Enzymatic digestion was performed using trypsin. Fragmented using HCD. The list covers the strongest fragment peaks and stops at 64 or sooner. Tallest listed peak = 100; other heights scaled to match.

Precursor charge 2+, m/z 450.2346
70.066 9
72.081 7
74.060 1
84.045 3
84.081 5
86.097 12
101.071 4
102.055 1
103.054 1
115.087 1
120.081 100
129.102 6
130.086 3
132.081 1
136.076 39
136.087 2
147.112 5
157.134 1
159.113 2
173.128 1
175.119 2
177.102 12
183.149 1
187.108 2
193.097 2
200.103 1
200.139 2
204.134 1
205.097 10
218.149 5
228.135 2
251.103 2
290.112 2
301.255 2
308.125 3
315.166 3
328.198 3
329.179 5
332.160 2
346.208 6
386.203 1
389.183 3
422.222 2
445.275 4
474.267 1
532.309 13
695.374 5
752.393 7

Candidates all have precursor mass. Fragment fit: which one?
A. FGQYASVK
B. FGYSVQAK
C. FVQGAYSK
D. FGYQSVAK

Candidate B: FGYSVQAK. How many b and y ions does each candidate match? 4 for A, 8 for B, 2 for C and 6 for D.

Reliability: secure
Assigned peaks:
ion	m/z
y1 +K	147.112
y2 +A	218.149
y3 +Q	346.208
y4 +V	445.275
y5 +S	532.309
y6 +Y	695.374
y7 +G	752.393
b2 +FG	205.097
y1-H2O	129.102
y1-NH3	130.086
y2-H2O	200.139
y3-H2O	328.198
y3-NH3	329.179
a2	177.102
SV-CO internal	159.113
SV internal	187.108
QA internal	200.103
VQ internal	228.135
YS internal	251.103
GYS-H2O internal	290.112
GYS internal	308.125
SVQ internal	315.166
SVQA internal	386.203
imm(V)	72.081
imm(Q-NH3)	84.045
imm(K-NH3)	84.081
imm(Q)	101.071
imm(F)	120.081
imm(Y)	136.076